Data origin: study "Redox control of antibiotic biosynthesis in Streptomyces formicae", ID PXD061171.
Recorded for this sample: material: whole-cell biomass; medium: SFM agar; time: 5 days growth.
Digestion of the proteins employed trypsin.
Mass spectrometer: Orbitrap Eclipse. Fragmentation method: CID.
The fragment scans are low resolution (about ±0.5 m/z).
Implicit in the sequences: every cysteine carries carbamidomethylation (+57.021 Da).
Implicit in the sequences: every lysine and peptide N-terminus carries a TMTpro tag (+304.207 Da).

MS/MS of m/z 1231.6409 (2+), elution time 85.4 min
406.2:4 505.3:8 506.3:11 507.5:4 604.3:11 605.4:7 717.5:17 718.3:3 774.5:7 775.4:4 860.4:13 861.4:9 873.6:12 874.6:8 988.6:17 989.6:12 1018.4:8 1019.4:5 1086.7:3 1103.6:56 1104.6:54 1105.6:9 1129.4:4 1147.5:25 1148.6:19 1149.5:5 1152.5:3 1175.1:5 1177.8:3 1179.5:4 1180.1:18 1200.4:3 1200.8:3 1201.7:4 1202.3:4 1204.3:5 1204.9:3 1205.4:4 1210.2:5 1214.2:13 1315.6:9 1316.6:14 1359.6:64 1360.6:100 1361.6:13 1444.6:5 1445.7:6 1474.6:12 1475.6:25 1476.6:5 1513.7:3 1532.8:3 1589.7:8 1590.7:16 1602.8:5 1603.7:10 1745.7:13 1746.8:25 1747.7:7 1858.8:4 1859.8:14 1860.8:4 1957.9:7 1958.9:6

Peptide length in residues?
21 residues.

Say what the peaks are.
- 1359.6: y13
- 1103.6: b8
- 1147.5: y11
- 1148.6: y11 isotope
- 717.5: b4
- 988.6: b7
- 1745.7: y17
- 860.4: y8
- 989.6: b7 isotope
- 1474.6: y14
- 873.6: b6
- 506.3: y4
- 604.3: b3 or y5-NH3
- 1315.6: b10
- 861.4: y8 isotope
- 1018.4: y10
- 505.3: b2
- 874.6: b6 isotope
- 1589.7: y15
- 1957.9: y19
- 774.5: b5
- 1958.9: y19 isotope
- 1602.8: b13
- 1019.4: y10 isotope
- 1444.6: b11
- 507.5: y4 isotope
- 1858.8: y18
- 406.2: b1
- 775.4: b5 isotope
- 1513.7: b12-H2O
- 718.3: b4 isotope
- 1200.8: b9

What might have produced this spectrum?
TVVLGVDDPDESAPAADFALR
Confidence in the match: very strong

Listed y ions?
y4, y8, y10, y11, y13, y14, y15, y17, y18 and y19.